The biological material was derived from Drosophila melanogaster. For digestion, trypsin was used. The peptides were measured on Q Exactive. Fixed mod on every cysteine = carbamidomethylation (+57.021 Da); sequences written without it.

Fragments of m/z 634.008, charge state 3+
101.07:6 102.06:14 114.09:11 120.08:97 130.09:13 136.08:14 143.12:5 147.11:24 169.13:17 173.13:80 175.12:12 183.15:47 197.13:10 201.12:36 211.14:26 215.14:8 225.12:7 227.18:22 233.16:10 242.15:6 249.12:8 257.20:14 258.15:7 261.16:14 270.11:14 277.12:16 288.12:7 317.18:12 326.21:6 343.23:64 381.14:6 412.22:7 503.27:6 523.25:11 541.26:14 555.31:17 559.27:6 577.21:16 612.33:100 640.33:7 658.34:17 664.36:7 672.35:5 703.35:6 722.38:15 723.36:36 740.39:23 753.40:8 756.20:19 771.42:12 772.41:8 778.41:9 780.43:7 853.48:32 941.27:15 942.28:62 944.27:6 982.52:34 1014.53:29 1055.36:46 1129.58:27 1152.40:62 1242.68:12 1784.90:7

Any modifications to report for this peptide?
No modification to report.

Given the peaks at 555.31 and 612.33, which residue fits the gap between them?
A residue mass of 57.02, that of glycine (G), matches the observed gap of 57.02.

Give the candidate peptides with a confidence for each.
* SLAESAVLFELQGPDPVK: 99%

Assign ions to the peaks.
612.33 is y6 | 120.08 is imm. F | 173.13 is a2 | 343.23 is y3 | 723.36 is y7-NH3 | 201.12 is b2 | 982.52 is y9 | 853.48 is y8 | 1129.58 is y10 | 147.11 is y1 | 740.39 is y7 | 555.31 is y5 | 169.13 is internal PV-CO | 658.34 is b7 | 277.12 is internal FE | 722.38 is y7-H2O | 541.26 is b6-H2O | 102.06 is imm. E | 261.16 is internal LF | 270.11 is internal GPD | 130.09 is y1-NH3 | 771.42 is b8 | 1242.68 is y11 | 233.16 is internal LF-CO | 197.13 is internal PV | 249.12 is internal FE-CO | 288.12 is internal AES | 640.33 is b7-H2O | 258.15 is internal SAV | 559.27 is b6 | 326.21 is y3-NH3 | 242.15 is internal LQ | 101.07 is imm. Q